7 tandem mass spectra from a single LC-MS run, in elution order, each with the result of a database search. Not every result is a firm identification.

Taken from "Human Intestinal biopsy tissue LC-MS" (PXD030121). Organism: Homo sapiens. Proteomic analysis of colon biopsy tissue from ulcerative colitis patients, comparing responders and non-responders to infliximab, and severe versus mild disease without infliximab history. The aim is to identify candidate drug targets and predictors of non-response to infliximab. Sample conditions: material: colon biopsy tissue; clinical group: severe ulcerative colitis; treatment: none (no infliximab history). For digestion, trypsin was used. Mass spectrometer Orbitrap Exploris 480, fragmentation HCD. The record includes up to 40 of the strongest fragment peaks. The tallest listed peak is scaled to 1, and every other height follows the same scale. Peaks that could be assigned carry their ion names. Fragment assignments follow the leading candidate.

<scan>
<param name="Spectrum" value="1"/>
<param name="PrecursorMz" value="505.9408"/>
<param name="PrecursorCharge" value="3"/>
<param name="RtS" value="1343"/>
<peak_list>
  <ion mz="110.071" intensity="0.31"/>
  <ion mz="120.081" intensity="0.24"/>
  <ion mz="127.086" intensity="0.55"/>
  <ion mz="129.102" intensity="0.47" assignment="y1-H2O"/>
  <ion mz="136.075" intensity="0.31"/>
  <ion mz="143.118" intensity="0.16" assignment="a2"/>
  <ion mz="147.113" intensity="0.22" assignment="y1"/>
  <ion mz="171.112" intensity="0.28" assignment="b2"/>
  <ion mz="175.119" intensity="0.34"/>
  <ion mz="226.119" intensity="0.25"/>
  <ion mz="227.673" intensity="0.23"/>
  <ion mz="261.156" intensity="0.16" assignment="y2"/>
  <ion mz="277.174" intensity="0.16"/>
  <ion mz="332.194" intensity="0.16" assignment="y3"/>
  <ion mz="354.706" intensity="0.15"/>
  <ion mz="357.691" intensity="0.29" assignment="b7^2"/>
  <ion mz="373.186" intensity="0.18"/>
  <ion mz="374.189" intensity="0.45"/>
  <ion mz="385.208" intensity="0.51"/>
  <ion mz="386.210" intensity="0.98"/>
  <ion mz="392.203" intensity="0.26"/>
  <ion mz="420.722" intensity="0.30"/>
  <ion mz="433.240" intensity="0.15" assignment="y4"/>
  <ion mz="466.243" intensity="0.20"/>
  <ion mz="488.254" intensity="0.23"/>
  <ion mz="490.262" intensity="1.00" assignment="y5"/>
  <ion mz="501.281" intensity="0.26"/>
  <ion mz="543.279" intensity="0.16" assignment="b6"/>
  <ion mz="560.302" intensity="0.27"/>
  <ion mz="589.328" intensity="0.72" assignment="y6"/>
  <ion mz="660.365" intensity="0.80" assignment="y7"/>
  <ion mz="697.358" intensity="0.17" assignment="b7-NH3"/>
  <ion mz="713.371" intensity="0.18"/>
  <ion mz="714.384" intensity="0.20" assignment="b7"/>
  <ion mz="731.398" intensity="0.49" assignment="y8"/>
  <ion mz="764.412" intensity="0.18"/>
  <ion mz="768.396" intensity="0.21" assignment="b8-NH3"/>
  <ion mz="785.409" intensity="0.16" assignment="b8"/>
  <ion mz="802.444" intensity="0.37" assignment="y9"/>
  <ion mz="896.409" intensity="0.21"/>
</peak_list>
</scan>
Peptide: LGATAEK[Carbamyl]AAAVGTANK
Match probability: 90%
Matched intensity: 48%
Protein: Vinculin (VCL, P18206)
Location: 640-655
Measured neutral mass: 1514.801 Da

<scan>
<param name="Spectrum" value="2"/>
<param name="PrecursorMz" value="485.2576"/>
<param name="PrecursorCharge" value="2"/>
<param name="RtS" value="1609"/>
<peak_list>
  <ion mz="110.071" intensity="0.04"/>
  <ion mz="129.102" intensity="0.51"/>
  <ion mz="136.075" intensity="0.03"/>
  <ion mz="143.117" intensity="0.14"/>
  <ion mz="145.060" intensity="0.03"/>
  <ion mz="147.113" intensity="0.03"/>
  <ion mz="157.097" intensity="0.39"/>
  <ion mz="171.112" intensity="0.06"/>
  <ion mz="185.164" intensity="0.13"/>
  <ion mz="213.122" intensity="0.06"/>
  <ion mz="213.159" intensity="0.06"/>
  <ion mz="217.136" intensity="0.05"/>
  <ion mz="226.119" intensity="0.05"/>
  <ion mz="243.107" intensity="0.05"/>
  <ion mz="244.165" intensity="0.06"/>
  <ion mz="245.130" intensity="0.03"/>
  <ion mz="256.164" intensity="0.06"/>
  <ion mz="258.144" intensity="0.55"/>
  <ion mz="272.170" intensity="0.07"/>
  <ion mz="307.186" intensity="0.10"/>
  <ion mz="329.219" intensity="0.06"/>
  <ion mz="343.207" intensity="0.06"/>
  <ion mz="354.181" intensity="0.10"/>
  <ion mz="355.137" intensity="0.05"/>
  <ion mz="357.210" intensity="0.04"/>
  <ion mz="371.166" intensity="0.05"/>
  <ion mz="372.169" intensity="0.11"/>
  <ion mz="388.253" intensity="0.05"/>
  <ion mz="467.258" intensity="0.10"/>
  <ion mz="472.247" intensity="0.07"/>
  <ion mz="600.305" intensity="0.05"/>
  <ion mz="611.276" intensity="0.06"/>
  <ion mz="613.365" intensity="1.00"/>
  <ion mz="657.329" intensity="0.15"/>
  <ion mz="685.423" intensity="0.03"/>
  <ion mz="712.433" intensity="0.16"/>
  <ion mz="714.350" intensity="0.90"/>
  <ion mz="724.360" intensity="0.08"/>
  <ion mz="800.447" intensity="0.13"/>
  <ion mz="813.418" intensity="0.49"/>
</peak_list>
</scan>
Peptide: no reliable match
Measured neutral mass: 968.501 Da

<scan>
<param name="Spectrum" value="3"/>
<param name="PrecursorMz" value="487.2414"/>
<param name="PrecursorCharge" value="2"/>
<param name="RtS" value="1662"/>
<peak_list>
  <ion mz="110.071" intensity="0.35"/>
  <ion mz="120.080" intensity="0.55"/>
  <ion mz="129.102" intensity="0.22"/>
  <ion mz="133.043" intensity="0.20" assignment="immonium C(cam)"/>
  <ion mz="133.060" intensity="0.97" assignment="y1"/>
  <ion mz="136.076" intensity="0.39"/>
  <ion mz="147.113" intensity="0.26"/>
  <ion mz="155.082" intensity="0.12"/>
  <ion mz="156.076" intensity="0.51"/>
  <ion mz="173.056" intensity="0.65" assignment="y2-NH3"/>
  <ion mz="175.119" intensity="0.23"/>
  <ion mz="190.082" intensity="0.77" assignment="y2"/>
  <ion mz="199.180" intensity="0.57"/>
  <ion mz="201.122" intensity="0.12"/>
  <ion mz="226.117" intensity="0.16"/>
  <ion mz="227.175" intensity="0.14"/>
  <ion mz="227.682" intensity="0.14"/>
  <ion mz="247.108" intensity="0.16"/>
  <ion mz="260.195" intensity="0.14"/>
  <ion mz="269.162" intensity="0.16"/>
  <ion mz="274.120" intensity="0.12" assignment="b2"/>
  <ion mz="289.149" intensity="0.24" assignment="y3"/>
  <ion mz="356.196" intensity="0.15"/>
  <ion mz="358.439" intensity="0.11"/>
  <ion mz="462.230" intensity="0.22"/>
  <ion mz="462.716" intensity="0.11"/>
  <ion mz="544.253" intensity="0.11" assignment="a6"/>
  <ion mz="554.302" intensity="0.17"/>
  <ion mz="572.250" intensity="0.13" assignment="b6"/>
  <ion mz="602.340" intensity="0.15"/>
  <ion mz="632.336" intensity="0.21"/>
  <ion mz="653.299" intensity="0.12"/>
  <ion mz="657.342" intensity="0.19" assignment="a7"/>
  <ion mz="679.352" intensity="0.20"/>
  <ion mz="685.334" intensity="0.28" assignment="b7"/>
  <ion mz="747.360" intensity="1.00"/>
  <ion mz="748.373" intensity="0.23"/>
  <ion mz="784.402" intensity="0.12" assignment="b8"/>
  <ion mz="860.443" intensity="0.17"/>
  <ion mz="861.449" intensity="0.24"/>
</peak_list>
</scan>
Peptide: LC[Carbamidomethyl]SGPGIVGN
Match probability: 99%
Matched intensity: 34%
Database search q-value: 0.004
Protein: Mannose-1-phosphate guanylyltransferase catalytic subunit beta (GMPPB, Q9Y5P6)
Location: 244-253
Measured neutral mass: 972.468 Da

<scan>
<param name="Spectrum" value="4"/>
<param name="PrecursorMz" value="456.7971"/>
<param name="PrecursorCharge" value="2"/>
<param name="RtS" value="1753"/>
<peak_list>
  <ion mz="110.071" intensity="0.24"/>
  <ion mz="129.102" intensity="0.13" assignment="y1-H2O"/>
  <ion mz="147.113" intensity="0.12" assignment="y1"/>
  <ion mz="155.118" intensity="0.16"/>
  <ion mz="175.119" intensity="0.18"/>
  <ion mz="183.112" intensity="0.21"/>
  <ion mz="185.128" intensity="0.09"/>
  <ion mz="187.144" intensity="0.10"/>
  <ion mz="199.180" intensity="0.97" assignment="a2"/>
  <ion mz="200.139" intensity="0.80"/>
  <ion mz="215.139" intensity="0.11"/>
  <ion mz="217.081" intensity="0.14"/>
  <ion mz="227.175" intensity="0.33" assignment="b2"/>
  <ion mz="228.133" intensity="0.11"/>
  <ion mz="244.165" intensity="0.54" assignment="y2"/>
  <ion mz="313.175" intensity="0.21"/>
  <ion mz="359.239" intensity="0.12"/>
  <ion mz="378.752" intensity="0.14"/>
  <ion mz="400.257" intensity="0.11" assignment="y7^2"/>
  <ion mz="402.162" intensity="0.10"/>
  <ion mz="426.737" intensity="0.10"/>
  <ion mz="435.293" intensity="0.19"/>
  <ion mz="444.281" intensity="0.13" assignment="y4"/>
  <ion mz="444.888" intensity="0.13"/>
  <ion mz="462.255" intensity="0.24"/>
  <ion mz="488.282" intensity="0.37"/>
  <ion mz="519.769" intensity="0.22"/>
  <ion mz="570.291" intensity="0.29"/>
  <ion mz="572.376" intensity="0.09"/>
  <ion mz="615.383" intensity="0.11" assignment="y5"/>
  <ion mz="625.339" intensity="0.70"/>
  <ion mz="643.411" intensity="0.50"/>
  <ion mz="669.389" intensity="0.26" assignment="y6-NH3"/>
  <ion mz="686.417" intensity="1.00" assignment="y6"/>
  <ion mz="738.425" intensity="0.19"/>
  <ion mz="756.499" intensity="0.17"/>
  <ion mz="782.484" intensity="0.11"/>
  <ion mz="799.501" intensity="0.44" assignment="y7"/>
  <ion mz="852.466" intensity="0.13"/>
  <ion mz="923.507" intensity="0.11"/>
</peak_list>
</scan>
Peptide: ILAK[Carbamyl]SLPK
Match probability: 90%
Matched intensity: 40%
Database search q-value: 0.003
Protein: Adhesion G protein-coupled receptor E5 (ADGRE5, P48960)
Location: 340-347
Measured neutral mass: 911.580 Da

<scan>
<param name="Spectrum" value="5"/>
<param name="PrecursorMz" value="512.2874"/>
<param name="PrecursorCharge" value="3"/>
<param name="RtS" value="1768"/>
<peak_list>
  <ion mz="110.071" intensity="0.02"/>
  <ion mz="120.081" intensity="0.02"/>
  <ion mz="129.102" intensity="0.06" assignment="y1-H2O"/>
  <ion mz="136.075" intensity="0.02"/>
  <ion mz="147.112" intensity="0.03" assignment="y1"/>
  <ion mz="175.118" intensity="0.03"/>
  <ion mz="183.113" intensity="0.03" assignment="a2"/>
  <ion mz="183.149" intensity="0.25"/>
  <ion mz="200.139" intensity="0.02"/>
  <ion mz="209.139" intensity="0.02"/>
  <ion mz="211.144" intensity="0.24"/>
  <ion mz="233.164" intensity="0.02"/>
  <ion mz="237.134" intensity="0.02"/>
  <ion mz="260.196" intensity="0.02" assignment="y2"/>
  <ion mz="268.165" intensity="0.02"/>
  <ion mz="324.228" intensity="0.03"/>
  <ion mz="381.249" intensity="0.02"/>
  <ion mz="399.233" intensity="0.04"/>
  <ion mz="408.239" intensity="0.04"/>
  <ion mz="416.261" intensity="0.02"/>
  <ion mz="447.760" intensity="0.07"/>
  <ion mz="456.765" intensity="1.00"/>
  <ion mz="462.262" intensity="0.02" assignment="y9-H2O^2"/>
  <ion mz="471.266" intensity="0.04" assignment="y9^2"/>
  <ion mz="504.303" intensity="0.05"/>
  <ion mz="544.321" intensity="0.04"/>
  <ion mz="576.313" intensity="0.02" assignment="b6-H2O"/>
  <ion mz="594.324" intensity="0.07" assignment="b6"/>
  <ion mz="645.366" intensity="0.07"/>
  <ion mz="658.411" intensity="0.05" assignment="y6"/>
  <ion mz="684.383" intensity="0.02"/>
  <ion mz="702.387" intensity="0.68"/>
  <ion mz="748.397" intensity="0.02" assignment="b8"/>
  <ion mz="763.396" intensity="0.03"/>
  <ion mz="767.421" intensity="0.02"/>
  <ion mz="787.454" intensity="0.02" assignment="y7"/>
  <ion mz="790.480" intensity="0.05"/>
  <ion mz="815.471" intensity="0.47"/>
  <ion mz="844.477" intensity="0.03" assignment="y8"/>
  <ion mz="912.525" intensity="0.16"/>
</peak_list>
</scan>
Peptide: [Glu->pyro-Glu]-EVAKPSPGEGEVLLK
Match probability: 35%
Measured neutral mass: 1533.840 Da

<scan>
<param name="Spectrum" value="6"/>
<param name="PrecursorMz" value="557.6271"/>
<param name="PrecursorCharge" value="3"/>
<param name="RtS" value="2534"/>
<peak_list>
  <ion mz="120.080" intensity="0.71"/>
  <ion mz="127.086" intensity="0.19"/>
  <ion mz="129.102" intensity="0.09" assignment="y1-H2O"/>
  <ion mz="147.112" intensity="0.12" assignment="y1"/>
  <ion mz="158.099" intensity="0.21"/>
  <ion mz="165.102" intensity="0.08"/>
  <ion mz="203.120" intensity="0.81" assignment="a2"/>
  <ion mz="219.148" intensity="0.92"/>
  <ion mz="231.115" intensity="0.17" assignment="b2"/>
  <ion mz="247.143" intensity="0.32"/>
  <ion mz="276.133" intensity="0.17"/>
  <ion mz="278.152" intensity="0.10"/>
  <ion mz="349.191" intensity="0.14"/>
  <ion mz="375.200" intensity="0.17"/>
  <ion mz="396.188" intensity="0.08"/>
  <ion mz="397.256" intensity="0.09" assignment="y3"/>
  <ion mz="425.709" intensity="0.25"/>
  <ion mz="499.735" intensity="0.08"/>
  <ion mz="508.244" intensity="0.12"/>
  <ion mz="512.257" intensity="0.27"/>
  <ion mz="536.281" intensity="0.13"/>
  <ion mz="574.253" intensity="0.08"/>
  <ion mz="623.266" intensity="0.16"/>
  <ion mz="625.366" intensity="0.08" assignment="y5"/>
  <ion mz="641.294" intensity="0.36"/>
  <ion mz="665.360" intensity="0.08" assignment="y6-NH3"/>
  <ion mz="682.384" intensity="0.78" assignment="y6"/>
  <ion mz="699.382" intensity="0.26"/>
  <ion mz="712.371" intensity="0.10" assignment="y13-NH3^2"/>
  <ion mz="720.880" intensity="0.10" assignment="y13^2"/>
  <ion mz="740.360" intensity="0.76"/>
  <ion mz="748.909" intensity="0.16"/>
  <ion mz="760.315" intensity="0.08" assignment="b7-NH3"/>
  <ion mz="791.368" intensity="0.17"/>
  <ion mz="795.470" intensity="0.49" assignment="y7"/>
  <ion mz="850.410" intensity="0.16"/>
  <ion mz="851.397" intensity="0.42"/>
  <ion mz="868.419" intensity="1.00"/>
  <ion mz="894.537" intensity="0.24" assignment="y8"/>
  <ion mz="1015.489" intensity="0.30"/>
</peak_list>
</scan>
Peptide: MVGC[Carbamidomethyl]TGK[Carbamyl]VIGIDHIK
Match probability: 70%
Also possible: [Carbamyl]-MVGC[Carbamidomethyl]TGKVIGIDHIK [15%]
Same sequence; the site is what is uncertain.
Protein: Protein-L-isoaspartate(D-aspartate) O-methyltransferase (PCMT1, P22061)
Location: 99-113
Measured neutral mass: 1669.859 Da

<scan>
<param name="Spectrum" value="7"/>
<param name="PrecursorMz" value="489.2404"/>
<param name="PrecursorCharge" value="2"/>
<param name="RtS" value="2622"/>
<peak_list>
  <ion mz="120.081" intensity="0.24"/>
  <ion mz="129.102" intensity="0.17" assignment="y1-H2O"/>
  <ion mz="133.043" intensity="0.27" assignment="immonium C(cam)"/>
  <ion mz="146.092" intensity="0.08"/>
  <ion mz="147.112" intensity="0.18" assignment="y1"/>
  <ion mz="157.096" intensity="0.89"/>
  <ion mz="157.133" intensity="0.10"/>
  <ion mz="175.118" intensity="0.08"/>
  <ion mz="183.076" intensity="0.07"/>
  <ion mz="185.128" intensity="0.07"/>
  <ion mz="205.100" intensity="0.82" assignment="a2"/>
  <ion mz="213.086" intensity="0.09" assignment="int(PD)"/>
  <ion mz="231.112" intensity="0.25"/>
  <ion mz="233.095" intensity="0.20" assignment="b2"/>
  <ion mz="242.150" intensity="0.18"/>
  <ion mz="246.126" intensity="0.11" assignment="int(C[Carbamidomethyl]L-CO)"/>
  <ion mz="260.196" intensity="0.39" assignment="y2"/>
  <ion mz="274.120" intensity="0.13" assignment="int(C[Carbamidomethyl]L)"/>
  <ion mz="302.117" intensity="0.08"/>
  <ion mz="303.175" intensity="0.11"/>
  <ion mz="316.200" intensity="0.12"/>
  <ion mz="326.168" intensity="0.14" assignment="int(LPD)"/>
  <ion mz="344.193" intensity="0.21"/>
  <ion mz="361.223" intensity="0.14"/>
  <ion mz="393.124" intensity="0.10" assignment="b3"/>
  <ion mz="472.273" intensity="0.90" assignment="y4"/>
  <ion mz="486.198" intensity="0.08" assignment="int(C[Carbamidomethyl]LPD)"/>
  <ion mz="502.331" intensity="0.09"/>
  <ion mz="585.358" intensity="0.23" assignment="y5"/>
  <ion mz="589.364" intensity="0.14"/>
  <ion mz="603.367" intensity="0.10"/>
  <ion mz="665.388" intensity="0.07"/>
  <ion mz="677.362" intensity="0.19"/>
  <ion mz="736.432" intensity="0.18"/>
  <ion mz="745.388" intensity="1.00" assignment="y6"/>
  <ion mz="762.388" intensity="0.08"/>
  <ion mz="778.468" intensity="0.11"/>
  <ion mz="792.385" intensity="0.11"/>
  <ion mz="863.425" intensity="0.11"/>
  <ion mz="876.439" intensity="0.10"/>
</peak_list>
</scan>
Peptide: TMC[Carbamidomethyl]LPDLK
Match probability: 99%
Matched intensity: 55%
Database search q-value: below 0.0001
Protein: GDP-fucose protein O-fucosyltransferase 1 (POFUT1, Q9H488)
Location: 281-288
Measured neutral mass: 976.466 Da